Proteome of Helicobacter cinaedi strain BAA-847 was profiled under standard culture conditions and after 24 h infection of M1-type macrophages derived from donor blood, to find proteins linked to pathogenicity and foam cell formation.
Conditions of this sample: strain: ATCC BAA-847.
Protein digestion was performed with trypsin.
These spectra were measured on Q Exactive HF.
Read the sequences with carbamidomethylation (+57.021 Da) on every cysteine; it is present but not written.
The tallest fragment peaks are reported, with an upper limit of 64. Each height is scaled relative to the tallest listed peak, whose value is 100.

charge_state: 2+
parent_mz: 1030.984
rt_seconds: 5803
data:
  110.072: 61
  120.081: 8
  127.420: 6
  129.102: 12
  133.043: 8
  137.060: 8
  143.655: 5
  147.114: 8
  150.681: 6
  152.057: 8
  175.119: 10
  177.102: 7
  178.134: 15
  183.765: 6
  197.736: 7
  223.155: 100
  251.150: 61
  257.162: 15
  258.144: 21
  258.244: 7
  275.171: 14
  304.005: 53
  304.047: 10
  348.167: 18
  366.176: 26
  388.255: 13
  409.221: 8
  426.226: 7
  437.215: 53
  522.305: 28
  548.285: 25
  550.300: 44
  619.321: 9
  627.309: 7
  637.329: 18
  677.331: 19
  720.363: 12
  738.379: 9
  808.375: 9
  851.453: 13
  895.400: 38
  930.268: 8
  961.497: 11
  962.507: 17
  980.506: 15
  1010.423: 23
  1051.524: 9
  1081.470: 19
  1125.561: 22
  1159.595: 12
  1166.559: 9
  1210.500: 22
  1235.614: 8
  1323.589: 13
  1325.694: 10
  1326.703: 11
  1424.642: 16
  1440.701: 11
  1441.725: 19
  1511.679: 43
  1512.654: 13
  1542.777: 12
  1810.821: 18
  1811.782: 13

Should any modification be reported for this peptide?
None.

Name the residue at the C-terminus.
K, lysine.

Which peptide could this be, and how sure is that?
HIDAISTIEADSMECIQK - confident, 99%

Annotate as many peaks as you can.
110.072 → immonium H
129.102 → y1-H2O
133.043 → immonium C(cam)
147.114 → y1
223.155 → a2
251.150 → b2
257.162 → y2-H2O
258.144 → y2-NH3
275.171 → y2
348.167 → b3-H2O
366.176 → b3
388.255 → y3
409.221 → a4
437.215 → b4
522.305 → a5
548.285 → y4
550.300 → b5
619.321 → b6-H2O
627.309 → b12^2
637.329 → b6
677.331 → y5
720.363 → b7-H2O
738.379 → b7
808.375 → y6
851.453 → b8
895.400 → y7
962.507 → b9-H2O
980.506 → b9
1010.423 → y8
1051.524 → b10
1081.470 → y9
1166.559 → b11
1210.500 → y10
1323.589 → y11
1424.642 → y12
1511.679 → y13
1810.821 → y16